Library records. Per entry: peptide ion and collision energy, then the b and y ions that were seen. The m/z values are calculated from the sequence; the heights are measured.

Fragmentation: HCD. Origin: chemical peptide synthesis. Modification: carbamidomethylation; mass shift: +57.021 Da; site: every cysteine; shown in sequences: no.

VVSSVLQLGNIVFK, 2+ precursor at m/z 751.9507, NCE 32
147.113 160 y1
199.144 769 b2
286.176 190 b3
294.181 440 y2
373.208 270 b4
393.250 290 y3
459.774 20 y8 2+
472.277 140 b5
506.334 100 y4
516.316 30 y9 2+
585.361 50 b6
620.377 120 y5
677.398 879 y6
713.419 50 b7
790.482 679 y7
826.503 40 b8
883.525 20 b9
918.541 490 y8
997.568 30 b10
1031.625 999 y9
1110.652 30 b11
1130.693 160 y10
1217.725 160 y11
1304.757 519 y12
1403.826 20 y13

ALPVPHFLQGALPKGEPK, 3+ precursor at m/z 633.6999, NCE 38
147.113 480 y1
185.128 380 b2
187.108 210 y3 2+
244.166 999 y2
282.181 350 b3
328.192 150 y6 2+
430.230 230 y4
558.325 120 y5
642.869 160 y12 2+
655.377 689 y6
711.399 200 y13 2+
759.925 549 y14 2+
875.514 100 b8
896.520 400 y9
1024.579 100 y10
1060.594 80 b10
1137.663 240 y11
1284.731 180 y12

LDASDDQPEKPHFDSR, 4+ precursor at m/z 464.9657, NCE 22
229.118 250 b2
262.151 70 y2
300.155 30 b3
371.521 60 y9 3+
379.683 20 y6 2+
414.207 10 y10 3+
443.730 20 y7 2+
452.549 30 y11 3+
490.892 70 y12 3+
502.214 20 b5
519.902 210 y13 3+
524.246 10 y4
543.581 999 y14 3+
556.778 340 y9 2+
581.924 789 y15 3+
617.241 30 b6
620.807 10 y10 2+
678.321 30 y11 2+
735.834 50 y12 2+
758.358 10 y6
779.350 60 y13 2+

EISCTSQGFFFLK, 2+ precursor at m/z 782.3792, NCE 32
147.113 390 y1
243.134 350 b2
260.197 410 y2
330.166 70 b3
407.265 509 y3
554.334 559 y4
617.800 40 y10 2+
701.402 170 y5
758.424 869 y6
886.482 300 y7
973.514 969 y8
1074.562 999 y9
1157.493 30 b10
1234.593 300 y10
1321.625 939 y11

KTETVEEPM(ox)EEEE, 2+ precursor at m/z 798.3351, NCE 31
148.060 250 y1
230.150 50 b2
277.103 150 y2
359.193 80 b3
457.727 90 b8 2+
460.240 80 b4
531.245 70 b9 2+
535.188 60 y4
559.309 340 b5
595.766 130 b10 2+
688.351 330 b6
779.276 669 y6
817.394 999 b7
908.319 50 y7
914.447 40 b8
1037.362 20 y8
1061.482 210 b9
1190.525 170 b10
1319.567 220 b11
1448.610 40 b12

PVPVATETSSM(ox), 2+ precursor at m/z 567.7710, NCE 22
166.053 999 y1
197.128 160 b2
253.085 210 y2
340.117 100 y3
393.250 120 b4
441.165 110 y4
464.287 90 b5
565.334 190 b6
570.208 180 y5
671.255 50 y6
694.377 90 b7
742.292 70 y7
795.425 80 b8
882.457 80 b9
938.414 160 y9

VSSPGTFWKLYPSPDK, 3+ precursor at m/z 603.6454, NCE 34
147.113 519 y1
187.108 330 b2
262.140 120 y2
359.193 999 y3
446.225 210 y4
543.277 959 y5
640.837 70 y10 2+
676.330 60 b7
691.361 130 y11 2+
706.341 410 y6
719.872 120 y12 2+
768.398 619 y13 2+
774.398 120 b14 2+
811.914 220 y14 2+
819.425 260 y7
831.912 50 b15 2+
855.430 110 y15 2+
862.409 40 b8
947.520 270 y8
1133.599 170 y9
1280.667 120 y10
1438.737 50 y12

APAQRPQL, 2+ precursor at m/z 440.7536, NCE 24
169.097 120 b2
240.134 30 b3
356.709 30 y6 2+
357.213 50 y3
368.193 20 b4
375.206 60 b7 2+
405.235 999 y7 2+
513.314 50 y4
524.294 30 b5
641.373 100 y5
712.410 290 y6
809.463 40 y7

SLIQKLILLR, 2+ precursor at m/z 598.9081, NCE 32
175.119 338 y1
201.123 677 b2
288.203 129 y2
314.207 242 b3
342.226 32 b6 2+
378.279 81 y6 2+
398.768 32 b7 2+
401.287 274 y3
498.850 516 y8 2+
514.371 387 y4
555.392 113 y9 2+
570.361 32 b5
627.455 806 y5
683.445 322 b6
755.550 919 y6
796.529 145 b7
883.609 999 y7
909.613 16 b8
996.693 387 y8

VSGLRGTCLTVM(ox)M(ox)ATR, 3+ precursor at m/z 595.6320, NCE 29
175.119 130 y1
187.108 270 b2
244.129 30 b3
276.167 120 y2
321.141 160 y5 2+
347.204 130 y3
370.675 210 y6 2+
416.211 150 b8 2+
421.199 120 y7 2+
472.753 60 b9 2+
494.239 260 y4
523.277 330 b10 2+
572.811 40 b11 2+
641.275 859 y5
646.328 60 b12 2+
671.383 90 b7
714.841 40 y12 2+
740.343 529 y6
771.383 40 y13 2+
799.894 639 y14 2+
831.414 410 b8
841.391 470 y7
843.410 999 y15 2+
944.498 250 b9
954.475 70 y8
1045.546 240 b10
1144.614 90 b11

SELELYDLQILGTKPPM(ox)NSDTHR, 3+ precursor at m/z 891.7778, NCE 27
175.119 98 y1
217.082 661 b2
330.166 394 b3
459.209 394 b4
535.738 338 y9 2+
572.293 169 b5
599.785 183 y10 2+
678.820 464 y12 2+
735.356 408 b6
791.904 239 y14 2+
855.933 239 y15 2+
912.475 225 y16 2+
969.989 478 y17 2+
1051.520 999 y18 2+
1070.468 520 y9
1108.062 619 y19 2+
1172.584 520 y20 2+
1229.126 113 y21 2+
1469.717 98 y13

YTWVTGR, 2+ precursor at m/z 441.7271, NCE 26
175.119 30 y1
232.140 40 y2
265.118 220 b2
309.672 80 y5 2+
333.188 280 y3
360.195 30 y6 2+
432.257 490 y4
451.198 20 b3
550.266 10 b4
618.336 999 y5
719.383 240 y6